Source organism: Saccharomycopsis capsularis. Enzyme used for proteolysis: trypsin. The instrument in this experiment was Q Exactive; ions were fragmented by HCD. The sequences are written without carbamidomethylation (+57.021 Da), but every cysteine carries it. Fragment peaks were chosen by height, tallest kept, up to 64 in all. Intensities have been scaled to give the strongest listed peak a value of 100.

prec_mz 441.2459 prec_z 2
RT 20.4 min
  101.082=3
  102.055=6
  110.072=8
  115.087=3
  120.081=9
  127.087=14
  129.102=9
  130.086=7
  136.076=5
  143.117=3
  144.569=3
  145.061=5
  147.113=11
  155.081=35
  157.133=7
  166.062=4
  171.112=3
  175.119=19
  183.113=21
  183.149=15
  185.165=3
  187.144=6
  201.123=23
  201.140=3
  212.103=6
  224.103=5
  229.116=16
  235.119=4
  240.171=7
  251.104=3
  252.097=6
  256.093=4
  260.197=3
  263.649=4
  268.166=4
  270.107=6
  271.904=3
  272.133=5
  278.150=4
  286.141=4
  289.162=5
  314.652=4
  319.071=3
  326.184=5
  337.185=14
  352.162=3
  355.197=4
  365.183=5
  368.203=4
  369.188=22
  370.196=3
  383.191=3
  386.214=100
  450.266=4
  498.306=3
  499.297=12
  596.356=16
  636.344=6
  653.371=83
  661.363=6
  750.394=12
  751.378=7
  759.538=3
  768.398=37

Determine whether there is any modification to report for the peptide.
No modifications to list.

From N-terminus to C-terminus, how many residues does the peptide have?
Number of residues: 8.

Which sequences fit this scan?
IDGPIPNR
How sure: confident

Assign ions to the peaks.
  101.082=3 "none"
  102.055=6 "none"
  110.072=8 "none"
  115.087=3 "none"
  120.081=9 "none"
  127.087=14 "internal GP-CO"
  129.102=9 "none"
  130.086=7 "none"
  136.076=5 "none"
  143.117=3 "none"
  144.569=3 "none"
  145.061=5 "none"
  147.113=11 "none"
  155.081=35 "internal GP"
  157.133=7 "none"
  166.062=4 "none"
  171.112=3 "none"
  175.119=19 "y1"
  183.113=21 "none"
  183.149=15 "none"
  185.165=3 "none"
  187.144=6 "none"
  201.123=23 "a2"
  201.140=3 "none"
  212.103=6 "internal PN"
  224.103=5 "none"
  229.116=16 "b2"
  235.119=4 "none"
  240.171=7 "none"
  251.104=3 "none"
  252.097=6 "none"
  256.093=4 "none"
  260.197=3 "none"
  263.649=4 "none"
  268.166=4 "internal GPI"
  270.107=6 "internal DGP"
  271.904=3 "none"
  272.133=5 "y2-NH3"
  278.150=4 "none"
  286.141=4 "b3"
  289.162=5 "y2"
  314.652=4 "none"
  319.071=3 "none"
  326.184=5 "none"
  337.185=14 "none"
  352.162=3 "none"
  355.197=4 "a4"
  365.183=5 "b4-H2O"
  368.203=4 "y3-H2O"
  369.188=22 "y3-NH3"
  370.196=3 "none"
  383.191=3 "b4"
  386.214=100 "y3"
  450.266=4 "none"
  498.306=3 "none"
  499.297=12 "y4"
  596.356=16 "y5"
  636.344=6 "y6-NH3"
  653.371=83 "y6"
  661.363=6 "none"
  750.394=12 "y7-H2O"
  751.378=7 "y7-NH3"
  759.538=3 "none"
  768.398=37 "y7"